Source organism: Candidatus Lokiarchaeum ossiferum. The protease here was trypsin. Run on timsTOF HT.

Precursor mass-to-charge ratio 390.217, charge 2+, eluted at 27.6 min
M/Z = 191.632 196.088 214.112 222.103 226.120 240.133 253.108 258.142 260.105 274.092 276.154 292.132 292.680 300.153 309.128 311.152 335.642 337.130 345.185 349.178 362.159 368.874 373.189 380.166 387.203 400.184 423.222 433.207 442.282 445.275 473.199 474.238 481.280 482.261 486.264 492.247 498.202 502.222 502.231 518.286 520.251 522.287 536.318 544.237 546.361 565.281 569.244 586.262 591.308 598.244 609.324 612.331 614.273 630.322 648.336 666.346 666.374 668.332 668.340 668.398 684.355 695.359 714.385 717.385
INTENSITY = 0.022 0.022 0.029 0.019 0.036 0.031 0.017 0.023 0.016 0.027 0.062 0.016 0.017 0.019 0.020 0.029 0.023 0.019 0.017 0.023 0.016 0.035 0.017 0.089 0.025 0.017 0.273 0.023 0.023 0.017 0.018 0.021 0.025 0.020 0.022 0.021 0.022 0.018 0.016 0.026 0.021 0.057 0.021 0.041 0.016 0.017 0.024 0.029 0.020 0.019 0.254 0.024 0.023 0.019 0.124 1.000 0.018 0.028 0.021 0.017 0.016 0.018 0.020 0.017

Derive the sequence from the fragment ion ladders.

For the precursor at m/z 390.217 in charge state 2+, the neutral mass is 778.419 Da.

In the y series, reading runs from the C-terminus and begins at water plus a proton (19.018):
y2 276.154: +257.136 = a gap that may be A + W, or E + K, or R + T (this step gives no order)
y3 423.222: +147.068 = F
y4 522.287: +99.065 = V
y5 609.324: +87.037 = S
y6 666.346: +57.022 = G
Taking the last y ion from MH+ leaves 113.08 = L/I

Sequence with mass gaps: LGSVF<gap 257.136>. Leu and Ile weigh the same, so both are written L.

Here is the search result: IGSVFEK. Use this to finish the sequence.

Gap 257.136 -> EK (257.138)
The peptide's calculated mass is 778.423 Da.

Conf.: firm
Fragment annotation:
- b_3-H2O, 240.133
- b_3, 258.142
- y_2, 276.154
- y_3, 423.222
- b_5-H2O, 486.264
- y_4, 522.287
- y_5-H2O, 591.308
- y_5, 609.324
- y_6-H2O, 648.336
- y_6, 666.346